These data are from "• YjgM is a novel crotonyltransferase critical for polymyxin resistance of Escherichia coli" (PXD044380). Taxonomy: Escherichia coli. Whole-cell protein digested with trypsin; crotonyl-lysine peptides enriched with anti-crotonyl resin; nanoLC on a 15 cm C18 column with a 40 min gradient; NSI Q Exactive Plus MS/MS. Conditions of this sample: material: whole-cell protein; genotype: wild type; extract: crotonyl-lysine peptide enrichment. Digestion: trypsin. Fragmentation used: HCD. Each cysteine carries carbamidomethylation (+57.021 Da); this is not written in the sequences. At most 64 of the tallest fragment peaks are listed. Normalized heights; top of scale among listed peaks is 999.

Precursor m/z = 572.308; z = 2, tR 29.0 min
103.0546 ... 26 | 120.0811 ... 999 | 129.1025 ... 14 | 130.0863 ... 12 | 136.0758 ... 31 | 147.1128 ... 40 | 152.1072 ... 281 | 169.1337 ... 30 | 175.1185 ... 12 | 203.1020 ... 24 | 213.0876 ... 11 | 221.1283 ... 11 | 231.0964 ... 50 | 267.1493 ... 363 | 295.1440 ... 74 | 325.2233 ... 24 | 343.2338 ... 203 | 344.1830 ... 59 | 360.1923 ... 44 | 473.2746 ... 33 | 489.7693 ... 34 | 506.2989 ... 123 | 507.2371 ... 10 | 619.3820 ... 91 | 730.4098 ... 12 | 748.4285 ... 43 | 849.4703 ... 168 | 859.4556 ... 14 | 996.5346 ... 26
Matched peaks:
147.1128: y1+
343.2338: y2+
506.2989: y3+
619.3820: y4+
748.4285: y5+
849.4703: y6+
996.5346: y7+
295.1440: b2+
129.1025: y1-H2O+
130.0863: y1-NH3+
325.2233: y2-H2O+
730.4098: y5-H2O+
489.7693: y7-H2O++
267.1493: a2+
203.1020: int TE-CO
213.0876: int TE-H2O
231.0964: int TE
344.1830: int TEL
360.1923: int YK[Crotonyl]
473.2746: int LYK[Crotonyl]
120.0811: Imm-F
136.0758: Imm-Y
Suggested sequence: FFTELYK[Crotonyl]K
Probability correct: 99%
PTMs: crotonylation on K7
Intensity explained: 87%
Bonds covered: 7 of 7
Protein: Leucine--tRNA ligase (leuS, Q8XBN8)
Residues: 139-146
Taxon: Escherichia coli